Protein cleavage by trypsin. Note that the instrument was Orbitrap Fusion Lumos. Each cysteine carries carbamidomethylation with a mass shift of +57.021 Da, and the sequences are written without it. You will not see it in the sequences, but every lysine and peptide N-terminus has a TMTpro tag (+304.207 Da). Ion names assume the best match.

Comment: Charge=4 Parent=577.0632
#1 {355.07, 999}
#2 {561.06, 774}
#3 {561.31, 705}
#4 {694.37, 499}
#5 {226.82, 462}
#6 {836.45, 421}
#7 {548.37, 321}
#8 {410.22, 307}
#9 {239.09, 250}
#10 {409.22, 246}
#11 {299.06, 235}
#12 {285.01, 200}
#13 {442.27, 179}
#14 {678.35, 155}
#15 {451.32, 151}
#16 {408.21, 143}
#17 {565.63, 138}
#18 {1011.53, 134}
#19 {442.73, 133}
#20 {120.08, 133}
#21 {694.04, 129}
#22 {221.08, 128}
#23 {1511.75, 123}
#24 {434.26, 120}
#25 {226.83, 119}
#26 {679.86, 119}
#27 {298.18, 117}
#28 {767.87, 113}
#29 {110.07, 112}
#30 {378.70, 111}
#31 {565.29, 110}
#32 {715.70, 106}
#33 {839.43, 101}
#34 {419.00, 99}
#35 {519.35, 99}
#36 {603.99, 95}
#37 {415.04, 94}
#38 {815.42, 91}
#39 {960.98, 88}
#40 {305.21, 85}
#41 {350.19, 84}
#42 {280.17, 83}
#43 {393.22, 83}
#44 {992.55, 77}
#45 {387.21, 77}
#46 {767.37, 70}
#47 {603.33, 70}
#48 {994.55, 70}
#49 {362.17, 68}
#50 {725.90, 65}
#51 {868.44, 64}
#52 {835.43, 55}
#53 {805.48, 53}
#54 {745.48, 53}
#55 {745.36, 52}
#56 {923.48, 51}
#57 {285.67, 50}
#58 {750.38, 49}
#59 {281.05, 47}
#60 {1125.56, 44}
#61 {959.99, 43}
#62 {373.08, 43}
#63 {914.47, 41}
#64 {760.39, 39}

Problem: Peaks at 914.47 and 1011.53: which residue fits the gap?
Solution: The gap equals 97.06 and corresponds to proline (P), which has a residue mass of 97.05.

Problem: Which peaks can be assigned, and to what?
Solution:
- y3, 393.22
- y6, 678.35
- y7, 815.42
- y7^2+, 408.21
- y8, 914.47
- y9, 1011.53
- b1, 442.27
- b2^2+, 285.67
- b3^2+, 350.19
- b4^2+, 378.70
- b5^2+, 442.73
- y17-H2O^2+, 923.48
- H immonium, 110.07
- F immonium, 120.08
- cleaved tag, 305.21

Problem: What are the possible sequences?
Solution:
  HQQ[+0.9840]GQPLSLPVHVADAFR, 0.85
  HQ[+0.9840]QGQPLSLPVHVADAFR, 0.10
Localization is not certain.